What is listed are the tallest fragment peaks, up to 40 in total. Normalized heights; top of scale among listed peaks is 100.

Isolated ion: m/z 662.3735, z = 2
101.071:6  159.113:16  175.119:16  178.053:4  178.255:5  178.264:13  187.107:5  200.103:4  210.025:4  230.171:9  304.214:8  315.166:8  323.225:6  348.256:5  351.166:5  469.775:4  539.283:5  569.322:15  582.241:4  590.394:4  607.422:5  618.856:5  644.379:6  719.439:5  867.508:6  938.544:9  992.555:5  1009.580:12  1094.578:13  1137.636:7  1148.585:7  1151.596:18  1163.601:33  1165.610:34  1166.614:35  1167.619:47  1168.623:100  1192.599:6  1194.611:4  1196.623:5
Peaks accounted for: 175.119 -> y1; 159.113 -> a2; 569.322 -> y7^2+; 1009.580 -> y6; 938.544 -> y5; 315.166 -> b3; 1137.636 -> y7; 101.071 -> immonium Q; 867.508 -> y4; 607.422 -> y2; 719.439 -> y3-17; 992.555 -> y6-17; 618.856 -> y8^2+; 187.107 -> b2; 469.775 -> y5^2+; 590.394 -> y2-17
Suggested sequence: SVQAAMEK(tmtpro)R (confident)
Modifications: a TMTpro tag on K8; Chemical formula: C49[13C]7H99N15[15N]2O17S; Monoisotopic mass: 1322.7301 Da; Share of listed intensity explained: 25%; Backbone bonds with an ion: 7 of 8; Organism: Mus musculus; Order not shown by the fragments: M6-E7

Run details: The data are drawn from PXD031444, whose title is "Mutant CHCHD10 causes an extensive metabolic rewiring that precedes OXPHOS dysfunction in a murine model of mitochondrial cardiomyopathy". Organism of origin: Mus musculus. Recorded for this sample: material: heart. Proteolytic enzyme: trypsin. Spectra were recorded on Orbitrap Fusion Lumos using HCD fragmentation.